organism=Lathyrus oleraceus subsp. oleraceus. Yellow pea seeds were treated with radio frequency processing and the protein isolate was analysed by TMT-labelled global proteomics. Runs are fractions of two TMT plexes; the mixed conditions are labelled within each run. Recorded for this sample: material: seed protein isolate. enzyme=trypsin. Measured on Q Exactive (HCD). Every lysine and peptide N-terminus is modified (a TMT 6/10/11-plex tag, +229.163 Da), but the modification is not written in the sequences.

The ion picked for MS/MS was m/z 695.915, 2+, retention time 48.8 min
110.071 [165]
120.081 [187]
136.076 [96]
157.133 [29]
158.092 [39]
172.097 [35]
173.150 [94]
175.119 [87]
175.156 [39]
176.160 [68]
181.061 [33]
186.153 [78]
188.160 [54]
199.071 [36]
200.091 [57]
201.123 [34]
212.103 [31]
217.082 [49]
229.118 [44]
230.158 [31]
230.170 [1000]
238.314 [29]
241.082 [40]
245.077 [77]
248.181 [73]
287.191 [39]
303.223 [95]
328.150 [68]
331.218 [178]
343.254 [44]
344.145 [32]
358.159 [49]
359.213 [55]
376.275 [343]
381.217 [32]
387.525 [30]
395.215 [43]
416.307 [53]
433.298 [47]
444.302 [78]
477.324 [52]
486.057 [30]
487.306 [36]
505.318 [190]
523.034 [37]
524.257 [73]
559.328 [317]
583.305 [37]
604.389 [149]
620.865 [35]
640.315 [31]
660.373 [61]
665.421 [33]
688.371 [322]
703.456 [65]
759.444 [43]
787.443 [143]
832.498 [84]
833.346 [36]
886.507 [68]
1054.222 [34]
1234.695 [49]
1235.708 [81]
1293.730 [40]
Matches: {"TLDEVVEK": 0.99}
PTMs: only the fixed ones
Formula: C56[13C]8H109N11[15N]2O20
Theoretical neutral mass: 1389.8121 Da
Intensity explained: 58%
Bonds covered: 7 of 7
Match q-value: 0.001
Taxon: Pisum sativum
Observed mass: 1389.815 Da
Labelled peaks:
230.170	tag ion
303.223	a(1)
331.218	b(1)
344.145	internal-DEV
358.159	internal-LDE
376.275	y(1)
416.307	a(2)
444.302	b(2)
487.306	y(2)-H2O
505.318	y(2)
559.328	b(3)
604.389	y(3)
660.373	a(4)
688.371	b(4)
703.456	y(4)
759.444	a(5)
787.443	b(5)
832.498	y(5)
886.507	b(6)